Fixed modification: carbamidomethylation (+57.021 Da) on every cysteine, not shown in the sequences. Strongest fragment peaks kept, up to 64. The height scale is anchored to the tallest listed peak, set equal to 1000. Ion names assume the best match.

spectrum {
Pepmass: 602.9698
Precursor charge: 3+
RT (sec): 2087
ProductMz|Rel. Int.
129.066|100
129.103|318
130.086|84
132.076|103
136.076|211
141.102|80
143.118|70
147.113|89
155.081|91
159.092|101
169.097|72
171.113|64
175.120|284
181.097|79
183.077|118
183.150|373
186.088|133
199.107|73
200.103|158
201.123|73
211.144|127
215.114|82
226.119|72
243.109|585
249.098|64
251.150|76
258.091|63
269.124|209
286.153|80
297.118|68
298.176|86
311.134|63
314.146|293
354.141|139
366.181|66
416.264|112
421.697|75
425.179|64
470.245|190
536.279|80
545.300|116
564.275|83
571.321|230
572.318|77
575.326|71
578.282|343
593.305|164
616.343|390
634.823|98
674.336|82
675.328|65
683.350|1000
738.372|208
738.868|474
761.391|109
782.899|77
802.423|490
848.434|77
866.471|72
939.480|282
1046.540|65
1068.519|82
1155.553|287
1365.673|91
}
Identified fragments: 175.120 y1+ +R; 416.264 y3+ +QL; 545.300 y4+ +E; 616.343 y5+ +A; 802.423 y6+ +W; 939.480 y7+ +H; 470.245 y7++; 1068.519 y8+ +E; 1155.553 y9+ +S; 578.282 y9++; 634.823 y10++ +I; 683.350 y11++ +P; 782.899 y13++ +AQ; 243.109 b3+ +GGQ; 314.146 b4+ +A; 738.372 y12-H2O++; 738.868 y12-NH3++; 297.118 b4-NH3+; 425.179 b5-NH3+; 215.114 a3+; 286.153 a4+; 183.150 internal PI-CO; 186.088 internal GQ; 200.103 internal QA; 201.123 internal IS; 211.144 internal PI; 226.119 internal QP; 298.176 internal PIS; 354.141 internal SEH; 564.275 internal PISEH; 159.092 W immonium
Candidate sequences: {"GGQAQPISEHWAEQLR": 0.99}
Formula: C78H119N25O25
Monoisotopic mass: 1805.8809 Da
Observed mass: 1805.888 Da
Residues the ladder does not order: G1-Q3, Q14-L15

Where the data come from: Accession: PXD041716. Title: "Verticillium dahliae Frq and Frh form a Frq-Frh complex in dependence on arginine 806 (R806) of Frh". Material from Verticillium dahliae JR2 was analysed. Enzyme used for proteolysis: trypsin. Mass spectrometer: Q Exactive HF. Fragmentation method: HCD.